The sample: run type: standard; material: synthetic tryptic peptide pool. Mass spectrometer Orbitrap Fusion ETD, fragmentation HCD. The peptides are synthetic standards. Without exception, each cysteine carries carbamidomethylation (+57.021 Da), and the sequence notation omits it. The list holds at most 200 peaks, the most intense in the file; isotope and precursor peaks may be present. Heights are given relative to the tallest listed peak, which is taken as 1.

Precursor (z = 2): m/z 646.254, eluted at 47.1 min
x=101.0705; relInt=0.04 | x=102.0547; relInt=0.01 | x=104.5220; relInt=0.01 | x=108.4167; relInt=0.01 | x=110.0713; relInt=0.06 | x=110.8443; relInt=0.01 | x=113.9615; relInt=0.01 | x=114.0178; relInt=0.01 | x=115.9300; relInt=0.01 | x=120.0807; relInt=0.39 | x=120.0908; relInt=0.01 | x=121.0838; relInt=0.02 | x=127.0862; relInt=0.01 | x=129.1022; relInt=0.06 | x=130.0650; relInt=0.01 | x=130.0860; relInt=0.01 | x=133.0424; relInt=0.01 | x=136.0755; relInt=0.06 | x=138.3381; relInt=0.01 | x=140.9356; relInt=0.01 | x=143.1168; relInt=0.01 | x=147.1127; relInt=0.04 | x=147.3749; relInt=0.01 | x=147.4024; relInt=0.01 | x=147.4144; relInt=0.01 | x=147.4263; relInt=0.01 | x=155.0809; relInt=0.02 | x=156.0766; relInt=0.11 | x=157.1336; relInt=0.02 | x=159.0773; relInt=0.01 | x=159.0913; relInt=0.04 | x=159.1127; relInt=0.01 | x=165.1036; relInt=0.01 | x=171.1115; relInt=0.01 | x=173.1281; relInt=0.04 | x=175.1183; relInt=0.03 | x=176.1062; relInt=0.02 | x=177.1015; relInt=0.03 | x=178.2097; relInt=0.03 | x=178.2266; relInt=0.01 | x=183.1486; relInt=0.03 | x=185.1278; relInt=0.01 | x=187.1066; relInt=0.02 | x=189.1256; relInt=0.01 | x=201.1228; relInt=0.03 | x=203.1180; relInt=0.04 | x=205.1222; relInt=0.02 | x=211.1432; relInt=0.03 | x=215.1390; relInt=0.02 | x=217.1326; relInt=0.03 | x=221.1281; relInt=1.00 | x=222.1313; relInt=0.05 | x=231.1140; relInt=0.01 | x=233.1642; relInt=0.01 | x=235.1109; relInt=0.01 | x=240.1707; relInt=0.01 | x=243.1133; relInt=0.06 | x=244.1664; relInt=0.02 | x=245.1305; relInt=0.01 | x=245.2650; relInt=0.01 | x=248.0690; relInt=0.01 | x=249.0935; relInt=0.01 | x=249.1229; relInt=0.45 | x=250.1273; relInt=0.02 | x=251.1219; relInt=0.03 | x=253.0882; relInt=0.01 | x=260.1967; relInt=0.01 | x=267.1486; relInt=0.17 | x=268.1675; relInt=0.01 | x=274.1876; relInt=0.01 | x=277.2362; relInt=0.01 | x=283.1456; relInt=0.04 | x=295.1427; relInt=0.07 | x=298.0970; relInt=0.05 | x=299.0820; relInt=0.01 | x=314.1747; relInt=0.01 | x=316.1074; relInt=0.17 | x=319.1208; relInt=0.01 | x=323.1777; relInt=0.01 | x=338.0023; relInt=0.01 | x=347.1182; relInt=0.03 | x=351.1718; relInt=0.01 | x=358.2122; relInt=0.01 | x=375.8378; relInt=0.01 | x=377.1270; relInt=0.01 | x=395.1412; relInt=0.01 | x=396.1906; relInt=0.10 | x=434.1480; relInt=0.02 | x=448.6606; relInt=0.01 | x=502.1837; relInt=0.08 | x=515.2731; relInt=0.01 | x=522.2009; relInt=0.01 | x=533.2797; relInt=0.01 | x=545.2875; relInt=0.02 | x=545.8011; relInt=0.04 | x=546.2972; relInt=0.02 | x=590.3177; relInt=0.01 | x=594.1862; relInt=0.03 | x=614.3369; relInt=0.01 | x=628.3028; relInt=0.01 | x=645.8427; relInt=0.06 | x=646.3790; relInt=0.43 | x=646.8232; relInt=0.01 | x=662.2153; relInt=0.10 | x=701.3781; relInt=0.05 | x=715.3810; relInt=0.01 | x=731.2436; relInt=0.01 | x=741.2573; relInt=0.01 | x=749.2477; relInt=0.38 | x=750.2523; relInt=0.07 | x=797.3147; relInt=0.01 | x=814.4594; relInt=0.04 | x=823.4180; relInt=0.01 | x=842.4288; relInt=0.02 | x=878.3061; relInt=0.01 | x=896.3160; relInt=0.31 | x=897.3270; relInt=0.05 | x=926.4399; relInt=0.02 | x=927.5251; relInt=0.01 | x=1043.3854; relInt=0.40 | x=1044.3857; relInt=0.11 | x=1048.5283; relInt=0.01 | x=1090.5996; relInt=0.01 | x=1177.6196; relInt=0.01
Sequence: TFFFSCWCH, probability 0.99
PTMs: only the fixed ones
Elemental formula: C61H74N14O14S2
Calculated monoisotopic mass: 1290.4950 Da
Intensity explained: 69%
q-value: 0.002
Precursor neutral mass: 1290.493 Da
Cleavage: one end was not made by the enzyme
Order not shown by the fragments: T1-F2
Matched peaks: [(156.0766, "y1"), (316.1074, "y2"), (502.1837, "y3"), (662.2153, "y4"), (749.2477, "y5"), (896.3160, "y6"), (448.6606, "y6(2+)"), (1043.3854, "y7"), (522.2009, "y7(2+)"), (249.1229, "b2"), (396.1906, "b3"), (298.0970, "y2-18"), (731.2436, "y5-18"), (878.3061, "y6-18"), (231.1140, "b2-18"), (221.1281, "a2"), (235.1109, "FS internal"), (248.0690, "SC internal"), (267.1486, "FF-28 internal"), (295.1427, "FF internal"), (319.1208, "CW-28 internal"), (347.1182, "CW internal"), (377.1270, "FSC-18 internal"), (395.1412, "FSC internal"), (434.1480, "SCW internal"), (594.1862, "SCWC internal"), (110.0713, "H immonium"), (120.0807, "F immonium"), (133.0424, "C(cam) immonium"), (159.0913, "W immonium"), (121.0838, "F immonium isotope"), (222.1313, "a2 isotope"), (250.1273, "b2 isotope"), (750.2523, "y5 isotope"), (897.3270, "y6 isotope"), (1044.3857, "y7 isotope")]